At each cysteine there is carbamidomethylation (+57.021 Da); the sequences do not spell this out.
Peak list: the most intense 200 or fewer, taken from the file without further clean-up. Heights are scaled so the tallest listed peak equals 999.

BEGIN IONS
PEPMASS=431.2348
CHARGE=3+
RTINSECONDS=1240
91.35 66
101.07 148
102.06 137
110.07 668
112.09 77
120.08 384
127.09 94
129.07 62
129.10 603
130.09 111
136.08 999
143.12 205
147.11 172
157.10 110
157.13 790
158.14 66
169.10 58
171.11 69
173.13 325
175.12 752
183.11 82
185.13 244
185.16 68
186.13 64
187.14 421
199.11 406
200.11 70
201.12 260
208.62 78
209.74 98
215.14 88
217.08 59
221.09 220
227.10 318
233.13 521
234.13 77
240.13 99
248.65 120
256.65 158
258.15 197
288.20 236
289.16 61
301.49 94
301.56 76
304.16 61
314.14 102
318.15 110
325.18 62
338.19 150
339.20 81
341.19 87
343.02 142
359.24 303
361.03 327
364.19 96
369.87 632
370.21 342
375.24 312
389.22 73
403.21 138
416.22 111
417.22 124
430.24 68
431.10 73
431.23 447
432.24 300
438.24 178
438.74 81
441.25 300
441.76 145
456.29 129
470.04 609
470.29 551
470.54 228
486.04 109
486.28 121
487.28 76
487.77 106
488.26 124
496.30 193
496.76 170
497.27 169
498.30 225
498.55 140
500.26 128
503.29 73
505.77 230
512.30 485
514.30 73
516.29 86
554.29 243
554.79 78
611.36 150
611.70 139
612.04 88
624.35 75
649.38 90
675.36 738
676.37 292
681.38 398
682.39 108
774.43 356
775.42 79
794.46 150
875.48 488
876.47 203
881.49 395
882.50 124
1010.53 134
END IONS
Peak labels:
m/z 110.07: imm H
m/z 112.09: imm R-NH3
m/z 136.08: imm Y
m/z 175.12: y1
m/z 233.13: a2
m/z 234.13: a2 isotope
m/z 256.65: y4++
m/z 258.15: GVT internal
m/z 288.20: y2
m/z 318.15: b3
m/z 338.19: y5++
m/z 364.19: TVY internal
m/z 375.24: y3
m/z 417.22: b4
m/z 431.23: prec+++
m/z 438.24: y7++
m/z 487.77: y8++
m/z 500.26: b5-H2O
m/z 512.30: y4
m/z 516.29: y9++
m/z 675.36: y5
m/z 774.43: y6
m/z 875.48: y7
Peptide matches:
1) PYGVTVYHSLR: firm
Molecular formula: C60H90N16O16; Precursor mass error: +8.1 ppm; Intensity explained: 32%; Protein: Low-density lipoprotein receptor-related protein 2 (LRP2, P98164); Location: 645-655; Observed mass: 1290.683 Da

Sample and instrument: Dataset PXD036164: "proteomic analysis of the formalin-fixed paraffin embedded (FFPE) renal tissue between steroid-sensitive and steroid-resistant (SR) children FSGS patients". Source species: Homo sapiens. Pediatric focal segmental glomerulosclerosis patients were compared by steroid response to find proteins and pathways linked to steroid resistance. Formalin-fixed paraffin-embedded renal biopsies from steroid-sensitive and steroid-resistant patients were profiled by label-free LC-MS/MS proteomics. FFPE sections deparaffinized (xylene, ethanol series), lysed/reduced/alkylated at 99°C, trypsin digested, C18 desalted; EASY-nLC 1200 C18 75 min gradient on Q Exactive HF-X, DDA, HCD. Recorded for this sample: material: kidney biopsy, formalin-fixed paraffin-embedded; clinical group: focal segmental glomerulosclerosis (children). The peptides come from proteins digested with trypsin. MS2 fragmentation method: HCD.